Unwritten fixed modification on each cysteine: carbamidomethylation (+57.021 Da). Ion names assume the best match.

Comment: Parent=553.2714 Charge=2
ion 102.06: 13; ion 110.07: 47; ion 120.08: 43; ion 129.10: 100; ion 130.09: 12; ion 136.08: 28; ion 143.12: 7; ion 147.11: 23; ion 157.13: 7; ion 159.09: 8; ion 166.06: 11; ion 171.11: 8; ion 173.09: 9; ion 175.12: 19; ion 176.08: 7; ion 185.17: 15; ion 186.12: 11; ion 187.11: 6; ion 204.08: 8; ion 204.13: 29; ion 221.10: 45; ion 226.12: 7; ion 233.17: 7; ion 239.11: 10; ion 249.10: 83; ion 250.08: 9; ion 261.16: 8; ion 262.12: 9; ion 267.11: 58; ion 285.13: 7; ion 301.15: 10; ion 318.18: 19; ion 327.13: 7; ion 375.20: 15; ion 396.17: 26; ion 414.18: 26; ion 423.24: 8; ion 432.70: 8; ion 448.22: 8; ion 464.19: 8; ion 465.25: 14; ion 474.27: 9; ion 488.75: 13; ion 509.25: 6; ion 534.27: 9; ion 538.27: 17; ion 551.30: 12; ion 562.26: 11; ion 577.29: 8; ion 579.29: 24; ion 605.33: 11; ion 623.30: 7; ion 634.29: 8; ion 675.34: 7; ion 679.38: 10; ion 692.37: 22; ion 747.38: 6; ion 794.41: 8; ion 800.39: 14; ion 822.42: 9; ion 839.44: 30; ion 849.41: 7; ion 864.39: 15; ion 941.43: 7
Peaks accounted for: 102.06 a1, 110.07 imm H, 120.08 imm F, 129.10 y1-H2O, 130.09 y1-NH3, 147.11 y1, 186.12 y2-H2O, 187.11 y2-NH3, 204.13 y2, 239.11 a2, 249.10 b2-H2O, 267.11 b2, 285.13 HF internal, 301.15 y3-NH3, 318.18 y3, 375.20 FIN internal, 396.17 b3-H2O, 414.18 b3, 448.22 y4-NH3, 465.25 y4, 488.75 y8++, 509.25 b4-H2O, 562.26 y5-NH3, 579.29 y5, 623.30 b5-H2O, 675.34 y6-NH3, 692.37 y6, 822.42 y7-NH3, 839.44 y7, 941.43 b8-H2O
Sequence: EHFINFNGK (confidence 0.90)
Monoisotopic mass: 1104.5352 Da | Matched intensity: 65% | Cleavages seen: 8 of 8 | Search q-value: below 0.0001 | From protein: RRM domain-containing protein (DPMN_103556, A0A9D4JZA4) | Observed mass: 1104.528 Da

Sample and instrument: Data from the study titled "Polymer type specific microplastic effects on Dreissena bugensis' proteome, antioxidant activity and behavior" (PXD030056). Organism(s): Dreissena rostriformis bugensis. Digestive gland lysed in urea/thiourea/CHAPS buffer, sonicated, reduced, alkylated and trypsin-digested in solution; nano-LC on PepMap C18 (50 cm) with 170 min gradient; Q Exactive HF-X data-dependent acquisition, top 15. The sample: material: digestive gland. Protein cleavage by trypsin. Data were collected on Q Exactive HF-X.